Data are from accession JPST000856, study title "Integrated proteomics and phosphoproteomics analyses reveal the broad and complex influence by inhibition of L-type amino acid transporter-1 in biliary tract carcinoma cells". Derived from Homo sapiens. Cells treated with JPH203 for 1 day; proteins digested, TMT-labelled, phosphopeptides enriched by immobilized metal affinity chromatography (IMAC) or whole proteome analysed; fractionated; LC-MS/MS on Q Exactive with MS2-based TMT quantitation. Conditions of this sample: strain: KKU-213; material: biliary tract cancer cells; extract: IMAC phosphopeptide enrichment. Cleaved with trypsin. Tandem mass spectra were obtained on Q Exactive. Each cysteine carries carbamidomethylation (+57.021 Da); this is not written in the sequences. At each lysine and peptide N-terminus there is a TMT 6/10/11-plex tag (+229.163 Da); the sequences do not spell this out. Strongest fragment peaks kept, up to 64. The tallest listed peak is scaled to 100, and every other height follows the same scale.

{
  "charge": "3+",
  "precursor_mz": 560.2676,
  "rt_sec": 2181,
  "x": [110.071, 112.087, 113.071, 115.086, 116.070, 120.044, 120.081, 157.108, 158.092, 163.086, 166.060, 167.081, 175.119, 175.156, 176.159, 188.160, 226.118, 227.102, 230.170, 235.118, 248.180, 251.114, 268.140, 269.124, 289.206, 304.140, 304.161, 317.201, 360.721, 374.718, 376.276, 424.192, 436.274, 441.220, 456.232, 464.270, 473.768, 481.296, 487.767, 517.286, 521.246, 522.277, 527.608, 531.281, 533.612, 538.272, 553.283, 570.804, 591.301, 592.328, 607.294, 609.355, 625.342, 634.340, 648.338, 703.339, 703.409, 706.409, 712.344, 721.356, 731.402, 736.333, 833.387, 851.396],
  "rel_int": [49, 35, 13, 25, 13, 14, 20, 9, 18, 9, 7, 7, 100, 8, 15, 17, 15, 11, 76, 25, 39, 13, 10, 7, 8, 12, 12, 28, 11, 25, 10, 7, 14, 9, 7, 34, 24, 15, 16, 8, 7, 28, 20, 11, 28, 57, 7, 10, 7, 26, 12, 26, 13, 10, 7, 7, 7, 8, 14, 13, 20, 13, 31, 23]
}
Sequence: SFQRPES[+79.9663]PHER
Probability: 0.99
Modifications: phosphorylation on S7 | Elemental formula: C66[13C]4H109N21[15N]O24P | Precursor mass error: -1.0 ppm | Bond coverage: 9 of 10 | Protein's organism: Homo sapiens
Matched peaks: 110.071: H immonium; 112.087: R-NH3 immonium; 120.081: F immonium; 157.108: y1-H2O; 158.092: y1-NH3; 175.119: y1; 227.102: int. PE; 230.170: intact tag; 235.118: int. PH; 289.206: a1; 304.161: y2; 317.201: b1; 374.718: b4²⁺; 424.192: y3-NH3; 436.274: a2; 441.220: y3; 464.270: b2; 487.767: b6²⁺; 521.246: y4-NH3; 522.277: b7-H3PO4²⁺; 527.608: precursor-H3PO4³⁺; 538.272: y4; 570.804: b8-H3PO4²⁺; 592.328: b3; 607.294: y5-H3PO4; 731.402: b4-NH3; 736.333: y6-H3PO4; 833.387: y7-H3PO4